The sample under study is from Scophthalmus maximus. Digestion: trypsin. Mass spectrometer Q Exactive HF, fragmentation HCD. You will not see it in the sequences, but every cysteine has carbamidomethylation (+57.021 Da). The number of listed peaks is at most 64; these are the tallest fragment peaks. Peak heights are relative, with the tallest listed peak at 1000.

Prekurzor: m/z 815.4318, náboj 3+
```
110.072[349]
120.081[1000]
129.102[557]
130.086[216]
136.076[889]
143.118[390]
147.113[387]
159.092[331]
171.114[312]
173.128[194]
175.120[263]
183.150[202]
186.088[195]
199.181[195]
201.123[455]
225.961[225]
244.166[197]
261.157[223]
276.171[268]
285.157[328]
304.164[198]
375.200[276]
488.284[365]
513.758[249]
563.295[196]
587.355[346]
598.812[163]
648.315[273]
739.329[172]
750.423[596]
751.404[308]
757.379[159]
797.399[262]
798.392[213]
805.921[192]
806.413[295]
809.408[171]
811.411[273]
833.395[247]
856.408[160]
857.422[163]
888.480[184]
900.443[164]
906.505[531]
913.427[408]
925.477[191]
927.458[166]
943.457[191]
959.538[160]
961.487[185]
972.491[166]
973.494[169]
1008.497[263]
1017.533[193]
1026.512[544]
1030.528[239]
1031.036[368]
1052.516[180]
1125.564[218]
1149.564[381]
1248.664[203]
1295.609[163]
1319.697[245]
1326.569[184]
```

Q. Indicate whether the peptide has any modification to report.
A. No modifications to list.

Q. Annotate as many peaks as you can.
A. y1-H2O 129.10, y1-NH3 130.09, imm(Y) 136.08, y1 147.11, a2 173.13, b2 201.12, y2 261.16, internal QGV 285.16, y3 375.20, y4 488.28, y5 587.36, b8-H2O 739.33, y6 750.42, b9 856.41, y8 906.51, b10 913.43, b11-H2O 1008.50, y9-NH3 1017.53, b11 1026.51, y11 1248.66, y12 1319.70

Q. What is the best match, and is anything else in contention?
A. VTGDPDATVGLVAVDQGVYVLNNK
Est. probability: 99%
Lower-ranked matches: none close